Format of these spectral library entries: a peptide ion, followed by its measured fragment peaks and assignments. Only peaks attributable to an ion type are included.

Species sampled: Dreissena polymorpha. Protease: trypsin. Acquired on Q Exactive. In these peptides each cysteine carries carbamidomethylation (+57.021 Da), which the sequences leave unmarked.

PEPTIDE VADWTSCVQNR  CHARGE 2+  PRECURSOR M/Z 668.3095
101.071	6	immonium Q
133.043	5	immonium C(cam)
143.118	36	a2
159.077	3	internal-AD-CO
159.091	59	immonium W
171.113	31	b2
175.119	17	y1
187.070	3	internal-AD
228.135	11	internal-VQ
274.118	25	internal-DW-CO
286.139	34	b3
289.164	10	y2
302.114	14	internal-DW
400.193	5	y3-NH3
417.222	16	y3
516.288	11	y4
659.297	3	prec-H2O²⁺
676.318	26	y5
746.325	3	y6-NH3
763.351	92	y6
846.396	3	y7-H2O
847.370	7	y7-NH3
864.398	100	y7
1050.476	33	y8
1165.505	33	y9
1236.541	9	y10
How sure: firm

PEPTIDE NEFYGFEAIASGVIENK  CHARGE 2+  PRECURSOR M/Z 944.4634
130.086	23	y1-NH3
136.076	95	immonium Y
147.113	38	y1
216.098	35	a2
226.082	21	b2-H2O
244.093	97	b2
244.129	22	y2-NH3
261.156	30	y2
372.187	28	y3-H2O
374.136	23	b3-NH3
391.161	100	b3
503.283	35	y4
659.370	27	y6
746.404	39	y7
817.445	61	y8
930.519	32	y9
1001.549	31	y10
1130.595	34	y11
1334.689	45	y13
1368.630	23	b13-NH3
1497.745	35	y14
How sure: firm

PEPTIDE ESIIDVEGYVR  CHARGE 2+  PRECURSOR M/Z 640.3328
102.055	9	a1
136.076	17	immonium Y
158.093	5	y1-NH3
173.129	8	internal-SI-CO
175.119	31	y1
183.112	5	internal-SI-H2O
189.087	9	a2
199.072	28	b2-H2O
199.180	14	internal-II-CO
201.123	14	internal-SI
217.082	25	b2
227.175	5	internal-II
229.117	8	internal-ID
257.161	2	y2-NH3
274.187	6	y2
330.167	11	b3
342.203	8	internal-IID
401.167	3	internal-DVEG
425.240	6	b4-H2O
494.272	38	y4
540.269	3	b5-H2O
606.292	2	y5-NH3
623.316	37	y5
722.385	53	y6
837.410	100	y7
950.495	63	y8
1063.582	8	y9
How sure: firm